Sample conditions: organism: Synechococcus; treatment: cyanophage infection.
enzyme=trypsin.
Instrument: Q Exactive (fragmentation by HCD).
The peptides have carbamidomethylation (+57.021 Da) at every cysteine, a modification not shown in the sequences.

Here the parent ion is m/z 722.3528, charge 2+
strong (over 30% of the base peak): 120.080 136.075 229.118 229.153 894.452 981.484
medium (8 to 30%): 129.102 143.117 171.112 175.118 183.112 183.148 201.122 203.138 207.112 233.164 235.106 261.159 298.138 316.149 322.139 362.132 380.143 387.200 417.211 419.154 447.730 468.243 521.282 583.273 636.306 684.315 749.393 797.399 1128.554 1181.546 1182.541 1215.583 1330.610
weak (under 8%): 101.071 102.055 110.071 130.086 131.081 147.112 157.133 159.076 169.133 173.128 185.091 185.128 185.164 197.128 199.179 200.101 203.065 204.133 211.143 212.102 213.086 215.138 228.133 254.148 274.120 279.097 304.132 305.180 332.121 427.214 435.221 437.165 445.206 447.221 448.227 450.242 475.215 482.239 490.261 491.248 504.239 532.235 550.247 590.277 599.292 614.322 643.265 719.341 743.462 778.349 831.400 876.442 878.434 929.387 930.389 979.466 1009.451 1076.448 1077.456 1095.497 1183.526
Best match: LDSFSPITDYTGK
Match confidence: 0.99
Lower-ranked matches: none in contention
Mods: none
Chemical formula: C65H98N14O23
Theoretical neutral mass: 1442.6929 Da
Mass error: -1.3 ppm
Bond coverage: 12 of 12
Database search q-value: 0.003
Observed mass: 1442.691 Da
Cleavage: one end was not made by the enzyme
Order not fixed by the main ion series: none
Assigned peaks: immonium F at 120.080, y1-H2O at 129.102, y1-NH3 at 130.086, int(TG-CO) at 131.081, immonium Y at 136.075, y1 at 147.112, int(TG) at 159.076, int(PI-CO) at 183.148, int(SP) at 185.091, int(IT-H2O) at 197.128, a2 at 201.122, int(DS) at 203.065, y2 at 204.133, int(SF-CO) at 207.112, int(PI) at 211.143, int(IT) at 215.138, b2 at 229.118, int(SF) at 235.106, int(DY) at 279.097, b3-H2O at 298.138, y3 at 305.180, b3 at 316.149, int(SFS) at 322.139, int(TDY-H2O) at 362.132, int(TDY) at 380.143, int(PITD) at 427.214, int(DSFS) at 437.165, b4-H2O at 445.206, y8^2 at 447.730, y4 at 468.243, y9-H2O^2 at 482.239, y9^2 at 491.248, b5-H2O at 532.235, b5 at 550.247, y5 at 583.273, int(PITDY) at 590.277, y11-H2O^2 at 599.292, y6 at 684.315, y7 at 797.399, y8-H2O at 876.442, y8 at 894.452, y9 at 981.484, y10 at 1128.554, y11 at 1215.583, y12 at 1330.610